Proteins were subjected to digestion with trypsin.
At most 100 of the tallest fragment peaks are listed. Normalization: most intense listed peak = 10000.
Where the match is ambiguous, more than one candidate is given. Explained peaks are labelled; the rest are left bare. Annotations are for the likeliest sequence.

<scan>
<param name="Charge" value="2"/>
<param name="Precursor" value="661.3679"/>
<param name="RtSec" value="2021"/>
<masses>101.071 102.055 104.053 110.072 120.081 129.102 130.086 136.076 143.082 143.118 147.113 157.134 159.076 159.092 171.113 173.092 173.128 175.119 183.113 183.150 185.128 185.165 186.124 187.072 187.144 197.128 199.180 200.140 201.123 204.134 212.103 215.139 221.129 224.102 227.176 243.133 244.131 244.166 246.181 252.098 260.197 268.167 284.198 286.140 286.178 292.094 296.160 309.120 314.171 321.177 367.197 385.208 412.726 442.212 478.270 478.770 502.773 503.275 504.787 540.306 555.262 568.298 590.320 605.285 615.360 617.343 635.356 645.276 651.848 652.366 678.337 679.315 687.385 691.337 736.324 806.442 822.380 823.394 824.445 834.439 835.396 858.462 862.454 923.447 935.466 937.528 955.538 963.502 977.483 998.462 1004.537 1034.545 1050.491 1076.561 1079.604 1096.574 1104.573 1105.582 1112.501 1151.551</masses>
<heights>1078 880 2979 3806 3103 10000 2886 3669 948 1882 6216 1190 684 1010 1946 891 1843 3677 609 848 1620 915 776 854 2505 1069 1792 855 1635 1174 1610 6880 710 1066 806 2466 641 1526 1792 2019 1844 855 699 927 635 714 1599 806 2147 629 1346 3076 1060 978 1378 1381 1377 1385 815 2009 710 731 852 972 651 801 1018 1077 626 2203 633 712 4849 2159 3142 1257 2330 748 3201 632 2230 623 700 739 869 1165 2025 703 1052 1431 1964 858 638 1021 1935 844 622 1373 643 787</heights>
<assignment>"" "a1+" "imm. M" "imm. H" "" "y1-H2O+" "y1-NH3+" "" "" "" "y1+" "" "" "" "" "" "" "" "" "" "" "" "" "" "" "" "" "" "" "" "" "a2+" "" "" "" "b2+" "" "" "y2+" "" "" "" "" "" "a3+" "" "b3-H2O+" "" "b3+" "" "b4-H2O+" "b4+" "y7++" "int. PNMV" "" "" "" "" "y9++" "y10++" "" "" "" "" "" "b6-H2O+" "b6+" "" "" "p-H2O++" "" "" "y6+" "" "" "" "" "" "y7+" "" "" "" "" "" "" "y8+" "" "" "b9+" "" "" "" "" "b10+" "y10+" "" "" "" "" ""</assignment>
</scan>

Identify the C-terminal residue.
The residue is lysine (K).

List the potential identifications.
1. EIAAIHPNMVVK 0.99

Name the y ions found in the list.
y1, y2, y6, y7, y8, y9 and y10.

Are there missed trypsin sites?
Missed cleavages: none.